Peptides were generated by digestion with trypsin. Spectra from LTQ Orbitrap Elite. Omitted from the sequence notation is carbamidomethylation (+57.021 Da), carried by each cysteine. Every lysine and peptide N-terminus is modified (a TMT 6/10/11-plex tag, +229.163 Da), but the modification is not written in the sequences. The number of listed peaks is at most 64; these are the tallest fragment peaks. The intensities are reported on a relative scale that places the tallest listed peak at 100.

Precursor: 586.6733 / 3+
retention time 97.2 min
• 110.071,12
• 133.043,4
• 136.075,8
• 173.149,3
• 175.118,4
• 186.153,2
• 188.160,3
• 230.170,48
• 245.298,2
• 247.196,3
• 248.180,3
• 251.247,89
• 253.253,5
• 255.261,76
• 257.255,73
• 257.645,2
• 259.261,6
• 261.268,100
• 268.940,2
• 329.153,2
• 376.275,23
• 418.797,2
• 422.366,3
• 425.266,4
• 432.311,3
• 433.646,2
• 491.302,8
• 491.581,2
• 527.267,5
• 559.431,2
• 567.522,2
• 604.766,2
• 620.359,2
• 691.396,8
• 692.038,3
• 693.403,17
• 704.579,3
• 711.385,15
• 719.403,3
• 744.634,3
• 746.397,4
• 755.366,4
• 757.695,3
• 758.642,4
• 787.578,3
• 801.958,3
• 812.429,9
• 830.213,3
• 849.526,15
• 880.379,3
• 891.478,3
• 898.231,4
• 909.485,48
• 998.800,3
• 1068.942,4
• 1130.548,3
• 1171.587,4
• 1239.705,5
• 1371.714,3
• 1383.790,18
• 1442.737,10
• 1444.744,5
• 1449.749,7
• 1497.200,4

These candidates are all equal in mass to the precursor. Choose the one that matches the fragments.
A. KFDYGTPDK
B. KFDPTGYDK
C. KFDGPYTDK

Option B: KFDPTGYDK. Matching the b and y ions to the spectrum gives 6 for A, 8 for B and 6 for C.

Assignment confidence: confident, 99%
Assignments:
m/z 136.075: immonium Y
m/z 230.170: cleaved tag
m/z 376.275: y1
m/z 425.266: b3²⁺
m/z 491.302: y2
m/z 559.431: a1
m/z 711.385: y4
m/z 812.429: y5
m/z 849.526: b3
m/z 891.478: y6-H2O
m/z 909.485: y6
m/z 1171.587: y8